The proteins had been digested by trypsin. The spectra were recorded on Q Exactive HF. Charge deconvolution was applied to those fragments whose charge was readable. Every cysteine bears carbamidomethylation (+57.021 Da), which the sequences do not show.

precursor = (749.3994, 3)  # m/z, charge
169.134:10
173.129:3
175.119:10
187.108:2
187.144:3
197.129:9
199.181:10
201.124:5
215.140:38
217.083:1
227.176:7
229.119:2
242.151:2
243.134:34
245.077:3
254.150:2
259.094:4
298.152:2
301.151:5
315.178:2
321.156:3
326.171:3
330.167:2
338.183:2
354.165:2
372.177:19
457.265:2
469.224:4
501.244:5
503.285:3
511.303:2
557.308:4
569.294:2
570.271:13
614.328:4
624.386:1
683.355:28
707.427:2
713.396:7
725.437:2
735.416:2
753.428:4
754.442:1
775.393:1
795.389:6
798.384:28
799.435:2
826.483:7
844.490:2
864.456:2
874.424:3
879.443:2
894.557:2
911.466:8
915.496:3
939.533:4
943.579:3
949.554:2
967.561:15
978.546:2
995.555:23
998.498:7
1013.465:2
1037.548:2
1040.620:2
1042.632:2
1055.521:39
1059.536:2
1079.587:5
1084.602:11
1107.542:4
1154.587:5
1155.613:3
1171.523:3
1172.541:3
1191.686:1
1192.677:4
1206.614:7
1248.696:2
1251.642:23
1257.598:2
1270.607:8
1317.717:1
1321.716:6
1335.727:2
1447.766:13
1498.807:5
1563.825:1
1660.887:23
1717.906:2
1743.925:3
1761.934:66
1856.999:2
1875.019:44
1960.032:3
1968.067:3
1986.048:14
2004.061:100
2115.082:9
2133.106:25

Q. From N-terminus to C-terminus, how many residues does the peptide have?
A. Residues: 20.

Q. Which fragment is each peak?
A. 175.119: y1, 338.183: y2, 469.224: y3, 570.271: y4, 683.355: y5, 798.384: y6, 911.466: y7, 998.498: y8, 1055.521: y9, 1154.587: y10, 1251.642: y11, 1447.766: y13, 1660.887: y15, 1761.934: y16, 1875.019: y17, 2004.061: y18, 2133.106: y19, 243.134: b2, 372.177: b3, 799.435: b7, 995.555: b9, 1191.686: b11, 1248.696: b12, 1335.727: b13, 321.156: y2-NH3, 1743.925: y16-H2O, 1856.999: y17-H2O, 1986.048: y18-H2O, 2115.082: y19-H2O, 354.165: b3-H2O, 1317.717: b13-H2O, 215.140: a2, 967.561: a9, 169.134: internal-PV-CO, 173.129: internal-SL-CO, 197.129: internal-PV, 201.124: internal-SL, 229.119: internal-LD, 254.150: internal-PVG, 259.094: internal-EE, 315.178: internal-TGR, 330.167: internal-DIT, 569.294: internal-PVGSLD

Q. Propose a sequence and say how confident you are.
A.
- LEEITGRPVPVGSLDITMYR (secure, 99%)

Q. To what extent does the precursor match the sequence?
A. m/z calculated: 749.3998. Resulting error: -0.6 ppm.

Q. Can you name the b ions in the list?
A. b2, b3, b7, b9, b11, b12 and b13.

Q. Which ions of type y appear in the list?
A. y1, y2, y3, y4, y5, y6, y7, y8, y9, y10, y11, y13, y15, y16, y17, y18 and y19.